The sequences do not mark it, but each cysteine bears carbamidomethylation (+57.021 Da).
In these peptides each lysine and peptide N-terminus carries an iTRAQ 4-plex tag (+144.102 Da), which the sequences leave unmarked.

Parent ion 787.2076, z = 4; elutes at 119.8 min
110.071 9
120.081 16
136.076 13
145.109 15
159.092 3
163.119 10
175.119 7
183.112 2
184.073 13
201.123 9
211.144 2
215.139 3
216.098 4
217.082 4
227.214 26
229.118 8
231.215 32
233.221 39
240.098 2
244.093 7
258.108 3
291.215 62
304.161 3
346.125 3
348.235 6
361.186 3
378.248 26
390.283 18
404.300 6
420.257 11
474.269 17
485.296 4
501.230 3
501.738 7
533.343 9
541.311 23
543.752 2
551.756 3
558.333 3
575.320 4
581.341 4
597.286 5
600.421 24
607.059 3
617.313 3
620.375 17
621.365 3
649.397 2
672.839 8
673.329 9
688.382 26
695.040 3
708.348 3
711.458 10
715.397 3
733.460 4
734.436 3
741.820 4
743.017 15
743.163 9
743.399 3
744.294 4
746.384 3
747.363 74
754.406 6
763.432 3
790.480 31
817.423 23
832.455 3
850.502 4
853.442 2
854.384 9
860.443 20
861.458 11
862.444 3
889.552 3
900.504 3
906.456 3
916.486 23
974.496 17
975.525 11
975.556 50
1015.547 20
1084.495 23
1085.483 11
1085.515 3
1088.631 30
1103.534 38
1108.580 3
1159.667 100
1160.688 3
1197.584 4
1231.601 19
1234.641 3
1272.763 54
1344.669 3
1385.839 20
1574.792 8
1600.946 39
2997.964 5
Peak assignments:
291.215  y1
420.257  y2
533.343  y3
620.375  y4
733.460  y5
790.480  y6
889.552  y7
975.556  b6
1088.631  b7
1159.667  b8
1272.763  b9
1385.839  b10
1600.946  b13
850.502  b14 2+
715.397  y12-NH3 2+
216.098  internal TGG
346.125  internal SEE
145.109  tag ion
Putative peptide: KAMLQDIAILTGGVVISEEVGLSLEK, probability 98%
Formula: C132[13C]9H245N32[15N]3O42S
Calculated monoisotopic mass: 3144.8045 Da
Intensity explained: 35%
Cleavages seen: 14 of 25
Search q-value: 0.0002
Protein's organism: Neisseria gonorrhoeae
Precursor neutral mass: 3144.801 Da
Likely also present: SELTGDINEQLVVEFYSK, 3+, precursor 787.08. Ions: b2 361.186, y2 378.248, b3 474.269, y3 541.311, b4 575.320, y4 688.382, b6 747.363, y5 817.423, b7 860.443, y6 916.486, b8 974.496, b9 1103.534, b10 1231.601, b11 1344.669

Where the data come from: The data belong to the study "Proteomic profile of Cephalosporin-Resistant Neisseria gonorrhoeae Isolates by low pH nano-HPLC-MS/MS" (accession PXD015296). Taxonomy: Neisseria gonorrhoeae. Sample details: material: cells; medium: GC agar; time: 20 h growth; extract: whole-cell lysate, tryptic peptides; itraq channels: reference strain ATCC 49226 (114) and three cephalosporin-resistant clinical isolates (115, 116, 117). Digestion was done with trypsin. Measured on Q Exactive.